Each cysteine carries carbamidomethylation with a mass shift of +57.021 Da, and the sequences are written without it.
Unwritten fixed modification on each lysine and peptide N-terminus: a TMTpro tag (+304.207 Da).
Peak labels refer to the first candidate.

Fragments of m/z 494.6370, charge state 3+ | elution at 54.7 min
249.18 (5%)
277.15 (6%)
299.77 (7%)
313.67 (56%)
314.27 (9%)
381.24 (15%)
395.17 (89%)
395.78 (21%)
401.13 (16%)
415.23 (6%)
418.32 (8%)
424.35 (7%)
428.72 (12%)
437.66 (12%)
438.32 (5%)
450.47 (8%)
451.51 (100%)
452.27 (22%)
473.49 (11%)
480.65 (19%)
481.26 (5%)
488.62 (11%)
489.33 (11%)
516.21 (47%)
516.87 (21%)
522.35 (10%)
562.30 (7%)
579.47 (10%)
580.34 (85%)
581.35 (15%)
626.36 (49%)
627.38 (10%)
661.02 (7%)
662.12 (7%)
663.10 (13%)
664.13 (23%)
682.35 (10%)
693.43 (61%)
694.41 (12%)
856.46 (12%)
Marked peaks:
580.34 → y2
693.43 → y3
856.46 → y4
428.72 → y4²⁺
418.32 → b1
489.33 → b2
626.36 → b3
313.67 → b3²⁺
395.17 → b4²⁺
516.21 → b6²⁺
562.30 → y2-H2O
451.51 → b5²⁺ or y1
581.35 → y2 isotope
627.38 → b3 isotope
694.41 → y3 isotope
Peptide: LAHYLEK - 99%
Elemental formula: C57[13C]14H114N12[15N]4O17 | Error: -0.5 ppm | Intensity explained: 67% | Bond coverage: 6 of 6 | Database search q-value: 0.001 | Protein's organism: Homo sapiens | Observed mass: 1480.889 Da

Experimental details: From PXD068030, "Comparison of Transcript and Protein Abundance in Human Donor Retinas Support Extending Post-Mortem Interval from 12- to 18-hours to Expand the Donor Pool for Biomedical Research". Species sampled: Homo sapiens. The digest was prepared with trypsin. Spectra were recorded on Orbitrap Eclipse using CID fragmentation. MS2 resolution: low (0.5 m/z tolerance).